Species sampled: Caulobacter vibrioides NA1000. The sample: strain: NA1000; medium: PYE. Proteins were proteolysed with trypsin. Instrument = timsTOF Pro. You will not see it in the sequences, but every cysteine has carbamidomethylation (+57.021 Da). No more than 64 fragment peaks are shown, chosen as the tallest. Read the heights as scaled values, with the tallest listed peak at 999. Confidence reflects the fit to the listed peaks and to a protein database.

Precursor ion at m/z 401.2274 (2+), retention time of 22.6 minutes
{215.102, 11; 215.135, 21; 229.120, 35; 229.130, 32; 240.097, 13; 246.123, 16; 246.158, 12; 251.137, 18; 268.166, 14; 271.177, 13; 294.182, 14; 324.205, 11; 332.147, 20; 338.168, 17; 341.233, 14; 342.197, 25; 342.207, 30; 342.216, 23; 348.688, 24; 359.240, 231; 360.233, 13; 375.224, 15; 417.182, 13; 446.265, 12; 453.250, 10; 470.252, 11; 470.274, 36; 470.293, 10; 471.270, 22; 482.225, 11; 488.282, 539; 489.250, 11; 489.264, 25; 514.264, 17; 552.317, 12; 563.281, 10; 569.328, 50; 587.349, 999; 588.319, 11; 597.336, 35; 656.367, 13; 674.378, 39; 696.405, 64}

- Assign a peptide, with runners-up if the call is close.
  DVVEIAR
Confidence: 99%

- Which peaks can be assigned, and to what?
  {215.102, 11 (b2); 215.135, 21 (?); 229.120, 35 (?); 229.130, 32 (y2-NH3); 240.097, 13 (?); 246.123, 16 (?); 246.158, 12 (y2); 251.137, 18 (?); 268.166, 14 (?); 271.177, 13 (?); 294.182, 14 (y5++); 324.205, 11 (?); 332.147, 20 (?); 338.168, 17 (?); 341.233, 14 (?); 342.197, 25 (?); 342.207, 30 (?); 342.216, 23 (y3-NH3); 348.688, 24 (?); 359.240, 231 (y3); 360.233, 13 (?); 375.224, 15 (?); 417.182, 13 (?); 446.265, 12 (?); 453.250, 10 (?); 470.252, 11 (?); 470.274, 36 (y4-H2O); 470.293, 10 (?); 471.270, 22 (?); 482.225, 11 (?); 488.282, 539 (y4); 489.250, 11 (?); 489.264, 25 (?); 514.264, 17 (?); 552.317, 12 (?); 563.281, 10 (?); 569.328, 50 (?); 587.349, 999 (y5); 588.319, 11 (?); 597.336, 35 (?); 656.367, 13 (?); 674.378, 39 (?); 696.405, 64 (?)}